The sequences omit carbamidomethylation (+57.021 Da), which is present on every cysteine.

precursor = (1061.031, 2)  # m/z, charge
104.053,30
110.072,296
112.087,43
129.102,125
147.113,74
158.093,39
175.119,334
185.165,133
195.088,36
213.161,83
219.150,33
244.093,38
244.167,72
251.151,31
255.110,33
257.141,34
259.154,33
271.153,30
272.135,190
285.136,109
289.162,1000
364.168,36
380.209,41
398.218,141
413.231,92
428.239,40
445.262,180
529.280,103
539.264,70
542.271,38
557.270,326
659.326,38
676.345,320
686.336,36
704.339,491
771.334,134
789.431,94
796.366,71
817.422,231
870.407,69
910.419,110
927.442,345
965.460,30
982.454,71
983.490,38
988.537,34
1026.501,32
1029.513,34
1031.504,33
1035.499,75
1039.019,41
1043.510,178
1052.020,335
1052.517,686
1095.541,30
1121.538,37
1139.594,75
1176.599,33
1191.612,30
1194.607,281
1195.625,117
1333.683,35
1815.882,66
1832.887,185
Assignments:
175.12  y1 +R
289.16  y2 +N
796.37  y7
982.45  y9 +SV
1095.54  y10 +L
1194.61  y11 +V
927.44  b8
1026.50  b9 +V
1139.59  b10 +L
1832.89  b17
158.09  y1-NH3
271.15  y2-H2O
272.14  y2-NH3
539.26  y10-H2O^2
1176.60  y11-H2O
910.42  b8-NH3
1815.88  b17-NH3
965.46  b18-NH3^2
1052.02  prec-H2O^2
1052.52  prec-NH3^2
185.17  internal-VL-CO
195.09  internal-GH
213.16  internal-VL
110.07  immonium H
112.09  immonium R-NH3
Proposed peptide: RFVGHTNDVLSVSFSADNR
P(correct): 90%
Other candidates: n/a
Modified residues: none | Elemental formula: C91H141N29O30 | Calculated mass: 2120.0399 Da | Bond coverage: 6 of 18 | Protein: Small ribosomal subunit protein RACK1 (cpc-2, Q01369) | Precursor neutral mass: 2120.047 Da | Residues whose order the peaks leave open: R1-D8, S11-V12, S13-D17

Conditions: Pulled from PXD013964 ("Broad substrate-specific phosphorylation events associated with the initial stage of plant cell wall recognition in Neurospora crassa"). The sample was sourced from Neurospora crassa. Protease used: trypsin. The spectra were recorded on Q Exactive.